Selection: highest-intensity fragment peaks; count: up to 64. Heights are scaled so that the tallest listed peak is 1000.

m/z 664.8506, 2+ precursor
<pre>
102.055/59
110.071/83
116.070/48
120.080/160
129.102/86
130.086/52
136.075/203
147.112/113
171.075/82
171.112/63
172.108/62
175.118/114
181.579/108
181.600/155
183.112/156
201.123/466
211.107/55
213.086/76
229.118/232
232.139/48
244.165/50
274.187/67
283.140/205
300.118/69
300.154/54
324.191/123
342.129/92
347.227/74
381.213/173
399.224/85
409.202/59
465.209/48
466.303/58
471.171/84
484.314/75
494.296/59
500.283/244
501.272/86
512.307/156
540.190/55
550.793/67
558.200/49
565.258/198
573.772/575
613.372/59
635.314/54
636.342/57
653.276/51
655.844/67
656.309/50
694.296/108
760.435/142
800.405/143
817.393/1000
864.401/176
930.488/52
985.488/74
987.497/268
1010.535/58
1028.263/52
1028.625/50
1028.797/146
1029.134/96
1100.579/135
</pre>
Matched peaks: {"147.112": "y1", "347.227": "y3", "817.393": "y7", "409.202": "y7 2+", "930.488": "y8", "987.497": "y9", "1100.579": "y10", "550.793": "y10 2+", "229.118": "b2", "399.224": "b4", "512.307": "b5", "129.102": "y1-H2O", "130.086": "y1-NH3", "211.107": "b2-H2O", "324.191": "b3-H2O", "381.213": "b4-H2O", "494.296": "b5-H2O", "102.055": "a1", "201.123": "a2", "484.314": "a5", "655.844": "parent-H2O 2+", "171.112": "internal LG", "213.086": "internal PD", "342.129": "internal PDE", "471.171": "internal PDEE", "558.200": "internal PDEES"}
Likeliest peptide: EVLGLPDEESIK
Probability: 99%
Close rivals: none found
Mods: none; Chemical formula: C58H97N13O22; Calculated monoisotopic mass: 1327.6871 Da; Matched intensity: 47%; Bonds covered: 6 of 11; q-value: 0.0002; Source protein: ABC-type organic anion transporter ABCA8 (ABCA8, O94911); Protein positions: 103-114; Protein's organism: Homo sapiens

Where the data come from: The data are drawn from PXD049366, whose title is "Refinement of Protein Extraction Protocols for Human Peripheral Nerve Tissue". Biological source: Homo sapiens. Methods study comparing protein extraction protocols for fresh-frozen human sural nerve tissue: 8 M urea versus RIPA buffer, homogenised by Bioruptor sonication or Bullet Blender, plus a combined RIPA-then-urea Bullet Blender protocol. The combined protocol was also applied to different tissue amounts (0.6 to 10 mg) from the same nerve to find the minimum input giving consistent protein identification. Sample details: material: sural nerve tissue, fresh frozen; extract: RIPA buffer then 8 M urea, Bullet Blender; dose: 4700 µg tissue. Proteins were cut into peptides with trypsin. MS instrument: Orbitrap Eclipse | fragmentation: HCD.